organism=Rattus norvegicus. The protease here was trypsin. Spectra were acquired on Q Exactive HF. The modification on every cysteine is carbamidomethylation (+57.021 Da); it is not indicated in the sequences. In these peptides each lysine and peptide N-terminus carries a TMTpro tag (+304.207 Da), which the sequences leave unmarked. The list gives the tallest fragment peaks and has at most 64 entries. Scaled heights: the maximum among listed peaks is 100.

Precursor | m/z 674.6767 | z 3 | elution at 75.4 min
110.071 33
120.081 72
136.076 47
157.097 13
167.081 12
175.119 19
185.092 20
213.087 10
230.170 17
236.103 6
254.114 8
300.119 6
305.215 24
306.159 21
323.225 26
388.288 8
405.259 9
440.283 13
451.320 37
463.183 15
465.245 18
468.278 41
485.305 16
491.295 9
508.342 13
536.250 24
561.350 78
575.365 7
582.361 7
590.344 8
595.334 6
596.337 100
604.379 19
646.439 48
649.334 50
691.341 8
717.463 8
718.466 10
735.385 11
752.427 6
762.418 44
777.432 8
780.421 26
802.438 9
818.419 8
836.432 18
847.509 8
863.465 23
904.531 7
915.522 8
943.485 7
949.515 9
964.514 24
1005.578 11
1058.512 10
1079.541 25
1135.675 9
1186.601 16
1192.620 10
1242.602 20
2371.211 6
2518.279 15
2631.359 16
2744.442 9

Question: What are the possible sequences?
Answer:
#1 YQPSYDTTILTEMR	almost certain

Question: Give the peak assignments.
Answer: 175.12 = y1 +R, 306.16 = y2 +M, 536.25 = y4 +TE, 649.33 = y5 +L, 762.42 = y6 +I, 863.47 = y7 +T, 964.51 = y8 +T, 1079.54 = y9 +D, 1242.60 = y10 +Y, 468.28 = b1 +Y, 596.34 = b2 +Q, 780.42 = b4 +PS, 943.49 = b5 +Y, 1058.51 = b6 +D, 440.28 = a1, 752.43 = a4, 463.18 = internal-PSYD, 136.08 = Imm-Y, 305.22 = whole tag

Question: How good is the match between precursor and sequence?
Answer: Calculation gives m/z 674.6773, hence an error of -0.9 ppm.

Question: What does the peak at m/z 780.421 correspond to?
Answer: The peak at m/z 780.421 comes from b4, that is, the first 4 residues (YQPS), charge 1+.

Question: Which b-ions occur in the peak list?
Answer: b1, b2, b4, b5 and b6.

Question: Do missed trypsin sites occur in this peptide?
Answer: It has none.